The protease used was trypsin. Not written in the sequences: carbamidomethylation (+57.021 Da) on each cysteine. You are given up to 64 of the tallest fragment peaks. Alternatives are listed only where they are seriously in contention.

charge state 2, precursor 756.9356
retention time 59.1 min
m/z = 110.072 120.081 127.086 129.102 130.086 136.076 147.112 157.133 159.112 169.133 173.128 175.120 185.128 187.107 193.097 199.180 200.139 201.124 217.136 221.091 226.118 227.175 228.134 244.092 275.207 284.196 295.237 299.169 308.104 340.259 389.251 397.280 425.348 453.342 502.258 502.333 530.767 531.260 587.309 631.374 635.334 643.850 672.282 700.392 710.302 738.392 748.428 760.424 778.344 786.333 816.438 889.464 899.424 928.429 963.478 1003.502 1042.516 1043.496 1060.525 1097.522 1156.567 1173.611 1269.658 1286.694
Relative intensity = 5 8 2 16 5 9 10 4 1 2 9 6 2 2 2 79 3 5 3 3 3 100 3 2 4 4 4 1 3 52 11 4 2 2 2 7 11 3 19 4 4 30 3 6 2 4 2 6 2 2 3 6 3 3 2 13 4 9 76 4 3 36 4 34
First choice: IILIGNEEEINKK
Posterior probability: 99%
PTMs: none | Bonds covered: 12 of 12 | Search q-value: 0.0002 | Observed mass: 1511.857 Da | Residues the ladder does not order: none
Ions assigned:
y1-H2O: 129.102
y1-NH3: 130.086
y1: 147.112
a2: 199.180
internal-IN-CO: 200.139
b2: 227.175
internal-IN: 228.134
internal-NE: 244.092
y2: 275.207
internal-LIG: 284.196
b3: 340.259
y3: 389.251
internal-ILIG: 397.280
a4: 425.348
b4: 453.342
y8 2+: 502.258
y4: 502.333
y9 2+: 530.767
y10 2+: 587.309
y5: 631.374
y11-NH3 2+: 635.334
y11 2+: 643.850
y12 2+: 700.392
parent-NH3 2+: 748.428
y6: 760.424
y7: 889.464
y8: 1003.502
y9-H2O: 1042.516
y9-NH3: 1043.496
y9: 1060.525
y10: 1173.611
y11-NH3: 1269.658
y11: 1286.694